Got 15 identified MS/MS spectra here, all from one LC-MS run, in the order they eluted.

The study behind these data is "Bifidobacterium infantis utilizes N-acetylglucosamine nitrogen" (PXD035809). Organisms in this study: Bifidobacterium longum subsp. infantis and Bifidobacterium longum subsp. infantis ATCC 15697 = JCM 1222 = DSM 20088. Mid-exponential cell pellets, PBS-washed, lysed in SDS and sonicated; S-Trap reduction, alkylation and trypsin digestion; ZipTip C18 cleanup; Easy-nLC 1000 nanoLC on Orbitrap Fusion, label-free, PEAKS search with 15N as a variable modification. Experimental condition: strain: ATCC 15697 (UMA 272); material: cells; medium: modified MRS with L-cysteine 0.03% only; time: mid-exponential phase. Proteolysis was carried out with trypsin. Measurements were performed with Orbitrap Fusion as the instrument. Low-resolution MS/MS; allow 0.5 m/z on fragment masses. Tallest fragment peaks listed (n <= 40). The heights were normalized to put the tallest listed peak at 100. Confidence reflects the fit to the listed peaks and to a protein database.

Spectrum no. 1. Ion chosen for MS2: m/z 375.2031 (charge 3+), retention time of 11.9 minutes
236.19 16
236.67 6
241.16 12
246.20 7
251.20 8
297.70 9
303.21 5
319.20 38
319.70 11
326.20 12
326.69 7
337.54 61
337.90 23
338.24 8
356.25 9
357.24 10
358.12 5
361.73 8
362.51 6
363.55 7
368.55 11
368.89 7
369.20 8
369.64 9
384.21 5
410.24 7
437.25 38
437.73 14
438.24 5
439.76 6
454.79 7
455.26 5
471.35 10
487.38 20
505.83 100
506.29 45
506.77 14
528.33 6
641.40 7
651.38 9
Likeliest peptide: IHRDDIQAR (confidence 0.99)
Mods: none; Calculated monoisotopic mass: 1122.5894 Da; Matched intensity: 49%
Annotated peaks: {"246.20": "y_2", "487.38": "y_4", "437.25": "y_7++", "505.83": "y_8++", "337.54": "y_8+++", "251.20": "b_2", "319.20": "b_5++", "439.76": "b_7++", "356.25": "y_3-H2O", "357.24": "y_3-NH3"}

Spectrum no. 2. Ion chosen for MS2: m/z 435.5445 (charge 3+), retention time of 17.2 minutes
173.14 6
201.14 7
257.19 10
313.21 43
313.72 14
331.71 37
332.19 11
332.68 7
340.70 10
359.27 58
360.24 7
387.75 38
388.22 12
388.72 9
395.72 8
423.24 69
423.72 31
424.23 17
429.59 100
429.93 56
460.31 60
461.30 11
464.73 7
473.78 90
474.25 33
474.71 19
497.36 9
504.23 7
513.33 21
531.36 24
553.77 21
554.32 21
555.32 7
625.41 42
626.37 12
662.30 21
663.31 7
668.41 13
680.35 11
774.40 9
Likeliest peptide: RPGSVGAC[+45.9877]ATPSR (confidence 0.90)
Annotated peaks: {"359.27": "y_3", "460.31": "y_4", "531.36": "y_5", "680.35": "y_6", "340.70": "y_6++", "497.36": "b_5", "554.32": "b_6", "625.41": "b_7", "313.21": "b_7++", "774.40": "b_8", "387.75": "b_8++", "423.24": "b_9++", "473.78": "b_10++", "662.30": "y_6-H2O", "395.72": "y_8-H2O++", "464.73": "b_10-H2O++", "513.33": "y_5-H2O or b_11-H2O++", "429.59": "parent-H2O+++", "360.24": "y_3 13C", "461.30": "y_4 13C", "555.32": "b_6 13C", "626.37": "b_7 13C"}

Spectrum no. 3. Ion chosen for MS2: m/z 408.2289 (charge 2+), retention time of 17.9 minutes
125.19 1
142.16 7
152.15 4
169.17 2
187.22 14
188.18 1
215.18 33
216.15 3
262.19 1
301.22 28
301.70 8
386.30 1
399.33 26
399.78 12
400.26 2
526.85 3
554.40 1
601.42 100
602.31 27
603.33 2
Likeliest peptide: LTPLEDK (confidence 0.85)
Mods: none; Calculated monoisotopic mass: 814.4436 Da; Matched intensity: 83%
Annotated peaks: {"262.19": "y_2", "601.42": "y_5", "301.22": "y_5++", "215.18": "b_2", "554.40": "b_5", "187.22": "a_2", "399.33": "parent-H2O++", "602.31": "y_5 13C"}

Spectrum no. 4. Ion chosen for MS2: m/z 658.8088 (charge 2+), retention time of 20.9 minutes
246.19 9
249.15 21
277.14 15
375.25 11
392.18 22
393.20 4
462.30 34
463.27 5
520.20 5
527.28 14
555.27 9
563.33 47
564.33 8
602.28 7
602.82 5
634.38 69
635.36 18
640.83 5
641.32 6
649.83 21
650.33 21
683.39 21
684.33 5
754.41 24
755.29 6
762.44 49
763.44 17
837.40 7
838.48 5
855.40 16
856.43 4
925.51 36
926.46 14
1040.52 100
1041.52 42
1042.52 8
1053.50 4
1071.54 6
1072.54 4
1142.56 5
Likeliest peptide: LYDYQATSEAR (confidence 0.99)
Mods: none; Calculated monoisotopic mass: 1315.6044 Da; Matched intensity: 92%
Annotated peaks: {"246.19": "y_2", "375.25": "y_3", "462.30": "y_4", "563.33": "y_5", "634.38": "y_6", "762.44": "y_7", "925.51": "y_8", "1040.52": "y_9", "602.28": "y_10++", "277.14": "b_2", "392.18": "b_3", "555.27": "b_4", "683.39": "b_5", "754.41": "b_6", "855.40": "b_7", "1071.54": "b_9", "1142.56": "b_10", "837.40": "b_7-H2O", "1053.50": "b_9-H2O", "249.15": "a_2", "527.28": "a_4", "649.83": "parent-H2O++", "393.20": "b_3 13C", "564.33": "y_5 13C", "635.36": "y_6 13C", "684.33": "b_5 13C", "755.29": "b_6 13C", "763.44": "y_7 13C", "856.43": "b_7 13C", "926.46": "y_8 13C", "1041.52": "y_9 13C", "1072.54": "b_9 13C"}

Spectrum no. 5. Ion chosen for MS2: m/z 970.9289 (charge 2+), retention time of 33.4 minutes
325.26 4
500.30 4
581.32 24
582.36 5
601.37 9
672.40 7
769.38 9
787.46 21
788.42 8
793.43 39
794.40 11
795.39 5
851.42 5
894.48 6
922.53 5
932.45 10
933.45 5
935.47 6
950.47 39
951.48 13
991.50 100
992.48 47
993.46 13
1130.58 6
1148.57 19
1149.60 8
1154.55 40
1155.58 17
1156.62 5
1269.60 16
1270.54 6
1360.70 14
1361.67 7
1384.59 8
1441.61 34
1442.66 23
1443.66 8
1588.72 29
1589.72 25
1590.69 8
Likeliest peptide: APAIFGDDYPTPDGTC[+45.9877]VR (confidence 0.90)
Annotated peaks: {"581.32": "y_5", "793.43": "y_7", "894.48": "y_8", "991.50": "y_9", "1154.55": "y_10", "1269.60": "y_11", "1384.59": "y_12", "1441.61": "y_13", "1588.72": "y_14", "851.42": "y_15++", "935.47": "y_17++", "500.30": "b_5", "672.40": "b_7", "787.46": "b_8", "950.47": "b_9", "1148.57": "b_11", "1360.70": "b_13", "769.38": "b_8-H2O", "932.45": "b_9-H2O", "1130.58": "b_11-H2O", "325.26": "a_4", "922.53": "a_9", "582.36": "y_5 13C", "788.42": "b_8 13C", "794.40": "y_7 13C", "933.45": "b_9-H2O 13C", "951.48": "b_9 13C", "992.48": "y_9 13C", "1149.60": "b_11 13C", "1155.58": "y_10 13C", "1270.54": "y_11 13C", "1361.67": "b_13 13C", "1442.66": "y_13 13C", "1589.72": "y_14 13C"}

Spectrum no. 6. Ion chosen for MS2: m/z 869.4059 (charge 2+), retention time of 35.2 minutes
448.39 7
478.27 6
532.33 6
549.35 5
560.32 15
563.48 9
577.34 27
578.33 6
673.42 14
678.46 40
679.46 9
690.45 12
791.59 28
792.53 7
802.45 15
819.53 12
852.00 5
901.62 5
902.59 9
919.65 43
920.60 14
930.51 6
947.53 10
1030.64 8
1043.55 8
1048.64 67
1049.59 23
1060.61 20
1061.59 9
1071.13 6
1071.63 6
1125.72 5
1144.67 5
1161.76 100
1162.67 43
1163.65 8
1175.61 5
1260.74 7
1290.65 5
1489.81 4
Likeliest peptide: C[+45.9877]VDNVLEQIDDSTLK (confidence 0.90)
Annotated peaks: {"448.39": "y_4", "563.48": "y_5", "678.46": "y_6", "791.59": "y_7", "919.65": "y_8", "1048.64": "y_9", "1161.76": "y_10", "1260.74": "y_11", "1489.81": "y_13", "478.27": "b_4", "577.34": "b_5", "690.45": "b_6", "819.53": "b_7", "947.53": "b_8", "1060.61": "b_9", "1175.61": "b_10", "1290.65": "b_11", "901.62": "y_8-H2O", "902.59": "y_8-NH3", "1030.64": "y_9-H2O", "1144.67": "y_10-NH3", "560.32": "b_5-NH3", "673.42": "b_6-NH3", "802.45": "b_7-NH3", "930.51": "b_8-NH3", "1043.55": "b_9-NH3", "549.35": "a_5", "578.33": "b_5 13C", "679.46": "y_6 13C", "792.53": "y_7 13C", "920.60": "y_8 13C", "1049.59": "y_9 13C", "1061.59": "b_9 13C", "1162.67": "y_10 13C"}

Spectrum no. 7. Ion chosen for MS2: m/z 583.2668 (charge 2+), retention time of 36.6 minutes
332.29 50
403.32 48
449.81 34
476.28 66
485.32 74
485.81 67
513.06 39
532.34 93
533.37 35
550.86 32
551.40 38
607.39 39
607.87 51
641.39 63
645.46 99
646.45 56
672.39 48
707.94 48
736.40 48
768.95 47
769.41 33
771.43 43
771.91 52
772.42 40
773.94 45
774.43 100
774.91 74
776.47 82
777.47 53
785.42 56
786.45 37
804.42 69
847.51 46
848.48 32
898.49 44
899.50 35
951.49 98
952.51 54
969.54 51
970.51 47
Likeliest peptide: DVFYFDGFR (confidence 0.90)
Mods: none; Calculated monoisotopic mass: 1164.5240 Da; Matched intensity: 15%
Annotated peaks: {"641.39": "y_5", "804.42": "y_6", "951.49": "y_7", "672.39": "b_5", "952.51": "y_7 13C"}

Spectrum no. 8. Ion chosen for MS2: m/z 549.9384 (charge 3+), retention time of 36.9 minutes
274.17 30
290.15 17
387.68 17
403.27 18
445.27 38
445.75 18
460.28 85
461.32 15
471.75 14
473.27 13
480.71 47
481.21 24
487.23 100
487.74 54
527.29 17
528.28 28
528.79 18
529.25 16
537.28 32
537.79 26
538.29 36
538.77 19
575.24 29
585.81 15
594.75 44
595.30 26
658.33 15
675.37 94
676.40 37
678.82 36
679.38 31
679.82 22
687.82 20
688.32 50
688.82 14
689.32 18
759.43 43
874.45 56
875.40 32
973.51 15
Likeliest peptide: SWDSVLADVQSGIDR (confidence 0.99)
Mods: none; Calculated monoisotopic mass: 1646.7900 Da; Matched intensity: 70%
Annotated peaks: {"290.15": "y_2", "403.27": "y_3", "460.28": "y_4", "675.37": "y_6", "387.68": "y_7++", "445.27": "y_8++", "480.71": "y_9++", "537.28": "y_10++", "687.82": "y_13++", "274.17": "b_2", "575.24": "b_5", "688.32": "b_6", "759.43": "b_7", "874.45": "b_8", "973.51": "b_9", "487.23": "b_9++", "594.75": "b_11++", "658.33": "y_6-NH3", "471.75": "y_9-H2O++", "528.28": "y_10-H2O++", "585.81": "b_11-H2O++", "461.32": "y_4 13C", "676.40": "y_6 13C", "875.40": "b_8 13C"}

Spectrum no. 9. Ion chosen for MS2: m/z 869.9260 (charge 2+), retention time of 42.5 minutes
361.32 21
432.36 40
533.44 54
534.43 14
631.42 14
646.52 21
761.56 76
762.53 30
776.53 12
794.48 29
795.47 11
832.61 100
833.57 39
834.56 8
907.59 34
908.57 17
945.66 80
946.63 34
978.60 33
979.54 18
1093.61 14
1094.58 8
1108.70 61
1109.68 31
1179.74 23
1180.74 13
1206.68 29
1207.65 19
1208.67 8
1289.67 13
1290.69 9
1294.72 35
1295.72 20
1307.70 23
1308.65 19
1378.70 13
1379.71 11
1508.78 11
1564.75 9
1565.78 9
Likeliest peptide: VMDVDAYLADLTAWR (confidence 0.99)
Mods: none; Calculated monoisotopic mass: 1737.8396 Da; Matched intensity: 99%
Annotated peaks: {"361.32": "y_2", "432.36": "y_3", "533.44": "y_4", "646.52": "y_5", "761.56": "y_6", "832.61": "y_7", "945.66": "y_8", "1108.70": "y_9", "1179.74": "y_10", "1294.72": "y_11", "1508.78": "y_13", "631.42": "b_6", "794.48": "b_7", "907.59": "b_8", "978.60": "b_9", "1093.61": "b_10", "1206.68": "b_11", "1307.70": "b_12", "1378.70": "b_13", "1564.75": "b_14", "776.53": "b_7-H2O", "1289.67": "b_12-H2O", "534.43": "y_4 13C", "762.53": "y_6 13C", "795.47": "b_7 13C", "833.57": "y_7 13C", "908.57": "b_8 13C", "946.63": "y_8 13C", "979.54": "b_9 13C", "1094.58": "b_10 13C", "1109.68": "y_9 13C", "1180.74": "y_10 13C", "1207.65": "b_11 13C", "1290.69": "b_12-H2O 13C", "1295.72": "y_11 13C", "1308.65": "b_12 13C", "1379.71": "b_13 13C", "1565.78": "b_14 13C"}

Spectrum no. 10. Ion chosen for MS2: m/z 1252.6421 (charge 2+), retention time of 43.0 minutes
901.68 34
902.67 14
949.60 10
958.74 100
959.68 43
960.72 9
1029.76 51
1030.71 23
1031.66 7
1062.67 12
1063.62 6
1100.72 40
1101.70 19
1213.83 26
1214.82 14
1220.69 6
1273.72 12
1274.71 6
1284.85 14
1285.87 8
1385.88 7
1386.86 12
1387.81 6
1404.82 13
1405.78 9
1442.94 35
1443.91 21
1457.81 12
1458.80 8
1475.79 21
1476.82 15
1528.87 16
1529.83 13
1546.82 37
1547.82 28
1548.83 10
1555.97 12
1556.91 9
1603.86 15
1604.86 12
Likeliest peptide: EYEEVADIIGTALAAGPSADVTALK (confidence 0.90)
Mods: none; Calculated monoisotopic mass: 2503.2694 Da; Matched intensity: 93%
Annotated peaks: {"901.68": "y_9", "958.74": "y_10", "1029.76": "y_11", "1100.72": "y_12", "1213.83": "y_13", "1284.85": "y_14", "1385.88": "y_15", "1442.94": "y_16", "1555.97": "y_17", "949.60": "b_8", "1062.67": "b_9", "1220.69": "b_11", "1404.82": "b_13", "1475.79": "b_14", "1546.82": "b_15", "1603.86": "b_16", "1273.72": "b_12-H2O", "1386.86": "b_13-H2O", "1457.81": "b_14-H2O", "1528.87": "b_15-H2O", "902.67": "y_9 13C", "959.68": "y_10 13C", "1030.71": "y_11 13C", "1063.62": "b_9 13C", "1214.82": "y_13 13C", "1274.71": "b_12-H2O 13C", "1285.87": "y_14 13C", "1405.78": "b_13 13C", "1443.91": "y_16 13C", "1458.80": "b_14-H2O 13C", "1476.82": "b_14 13C", "1529.83": "b_15-H2O 13C", "1547.82": "b_15 13C", "1556.91": "y_17 13C", "1604.86": "b_16 13C"}

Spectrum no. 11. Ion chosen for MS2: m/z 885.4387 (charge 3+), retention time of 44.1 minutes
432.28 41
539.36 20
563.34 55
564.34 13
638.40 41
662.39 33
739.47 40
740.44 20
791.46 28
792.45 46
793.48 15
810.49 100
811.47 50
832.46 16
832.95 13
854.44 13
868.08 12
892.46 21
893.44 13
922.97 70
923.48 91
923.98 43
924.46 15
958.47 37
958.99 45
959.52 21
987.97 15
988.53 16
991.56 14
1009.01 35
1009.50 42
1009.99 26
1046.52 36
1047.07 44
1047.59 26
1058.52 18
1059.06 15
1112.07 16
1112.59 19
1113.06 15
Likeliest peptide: AEPVAAVTAPAEQIEDAVTEVMEQR (confidence 0.90)
Mods: none; Calculated monoisotopic mass: 2653.2905 Da; Matched intensity: 61%
Annotated peaks: {"432.28": "y_3", "563.34": "y_4", "662.39": "y_5", "791.46": "y_6", "892.46": "y_7", "991.56": "y_8", "922.97": "y_16++", "958.47": "y_17++", "1009.01": "y_18++", "1058.52": "y_19++", "539.36": "b_6", "638.40": "b_7", "810.49": "b_9", "832.46": "b_17++", "1046.52": "b_21++", "1112.07": "b_22++", "792.45": "b_9-H2O", "739.47": "b_8 or b_15++", "564.34": "y_4 13C", "793.48": "b_9-H2O 13C", "811.47": "b_9 13C", "893.44": "y_7 13C"}

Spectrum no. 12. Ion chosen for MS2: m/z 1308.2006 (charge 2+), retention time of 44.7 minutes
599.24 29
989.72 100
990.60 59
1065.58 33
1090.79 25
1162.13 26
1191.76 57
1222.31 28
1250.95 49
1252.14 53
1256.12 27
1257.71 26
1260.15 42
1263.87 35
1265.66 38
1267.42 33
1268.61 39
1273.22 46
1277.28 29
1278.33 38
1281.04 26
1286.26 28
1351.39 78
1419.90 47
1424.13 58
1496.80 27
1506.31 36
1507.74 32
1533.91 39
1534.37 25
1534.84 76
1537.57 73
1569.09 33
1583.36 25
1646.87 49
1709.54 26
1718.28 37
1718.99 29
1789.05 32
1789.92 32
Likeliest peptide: GGQAGDIEVAAINDLTTPATLAYLLK (confidence 0.90)
Mods: none; Calculated monoisotopic mass: 2614.3854 Da; Matched intensity: 31%
Annotated peaks: {"989.72": "y_9", "1090.79": "y_10", "1191.76": "y_11", "1419.90": "y_13", "1533.91": "y_14", "1646.87": "y_15", "1789.05": "y_17", "599.24": "b_7", "1065.58": "b_12-NH3 or y_20++", "990.60": "y_9 13C", "1789.92": "y_17 13C"}

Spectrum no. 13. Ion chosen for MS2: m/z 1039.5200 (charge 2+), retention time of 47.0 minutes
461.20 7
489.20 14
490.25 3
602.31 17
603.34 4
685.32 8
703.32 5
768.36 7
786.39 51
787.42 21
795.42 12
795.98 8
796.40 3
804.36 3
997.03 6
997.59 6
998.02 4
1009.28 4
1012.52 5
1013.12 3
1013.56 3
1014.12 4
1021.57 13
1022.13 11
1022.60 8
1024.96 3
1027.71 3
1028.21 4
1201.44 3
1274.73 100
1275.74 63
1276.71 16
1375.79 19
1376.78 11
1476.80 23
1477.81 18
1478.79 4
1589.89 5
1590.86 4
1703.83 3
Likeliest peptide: [Gln->pyro-Glu]-QYDVITTPFGNLEEIIDK (confidence 0.90)
Mods: cyclisation to pyroglutamate on the N-terminus; Calculated monoisotopic mass: 2077.0256 Da; Matched intensity: 73%
Annotated peaks: {"1274.73": "y_11", "1375.79": "y_12", "1476.80": "y_13", "1589.89": "y_14", "795.42": "y_14++", "489.20": "b_4", "602.31": "b_5", "703.32": "b_6", "804.36": "b_7", "1703.83": "b_15", "1012.52": "y_9-H2O", "685.32": "b_6-H2O", "786.39": "b_7-H2O", "461.20": "a_4", "490.25": "b_4 13C", "603.34": "b_5 13C", "1275.74": "y_11 13C", "1376.78": "y_12 13C", "1477.81": "y_13 13C"}

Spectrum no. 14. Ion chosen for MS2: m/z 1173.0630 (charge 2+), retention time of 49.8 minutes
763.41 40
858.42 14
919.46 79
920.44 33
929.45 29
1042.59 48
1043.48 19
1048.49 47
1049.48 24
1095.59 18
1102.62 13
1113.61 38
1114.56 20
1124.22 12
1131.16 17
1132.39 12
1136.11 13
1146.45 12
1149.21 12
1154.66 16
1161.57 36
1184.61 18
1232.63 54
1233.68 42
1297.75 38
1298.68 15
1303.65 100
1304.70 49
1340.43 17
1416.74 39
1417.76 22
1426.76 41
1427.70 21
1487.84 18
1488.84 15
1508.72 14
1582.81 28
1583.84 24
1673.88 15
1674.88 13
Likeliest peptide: DSAGEVLDAAIAALEGVDEADWK (confidence 0.90)
Mods: none; Calculated monoisotopic mass: 2344.1071 Da; Matched intensity: 88%
Annotated peaks: {"763.41": "y_6", "919.46": "y_8", "1048.49": "y_9", "1161.57": "y_10", "1232.63": "y_11", "1303.65": "y_12", "1416.74": "y_13", "1487.84": "y_14", "1673.88": "y_16", "858.42": "b_9", "929.45": "b_10", "1042.59": "b_11", "1113.61": "b_12", "1184.61": "b_13", "1297.75": "b_14", "1426.76": "b_15", "1582.81": "b_17", "1095.59": "b_12-H2O", "920.44": "y_8 13C", "1043.48": "b_11 13C", "1049.48": "y_9 13C", "1114.56": "b_12 13C", "1233.68": "y_11 13C", "1298.68": "b_14 13C", "1304.70": "y_12 13C", "1417.76": "y_13 13C", "1427.70": "b_15 13C", "1488.84": "y_14 13C", "1583.84": "b_17 13C", "1674.88": "y_16 13C"}

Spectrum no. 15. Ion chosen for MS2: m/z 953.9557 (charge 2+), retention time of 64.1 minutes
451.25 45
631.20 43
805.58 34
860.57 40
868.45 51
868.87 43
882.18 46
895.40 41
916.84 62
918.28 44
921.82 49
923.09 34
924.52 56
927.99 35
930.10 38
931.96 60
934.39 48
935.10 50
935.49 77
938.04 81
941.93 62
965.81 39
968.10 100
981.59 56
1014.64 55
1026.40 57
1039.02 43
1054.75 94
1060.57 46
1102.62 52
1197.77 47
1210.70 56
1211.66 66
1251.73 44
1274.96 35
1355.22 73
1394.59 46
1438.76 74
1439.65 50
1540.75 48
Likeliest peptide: GNPTVEVYLETEDGAQGK (confidence 0.90)
Mods: none; Calculated monoisotopic mass: 1905.8956 Da; Matched intensity: 21%
Annotated peaks: {"805.58": "y_8", "934.39": "y_9", "1210.70": "y_11", "1438.76": "y_13", "868.45": "y_16++", "860.57": "b_8", "1102.62": "b_10", "451.25": "b_5-H2O", "1439.65": "y_13 13C"}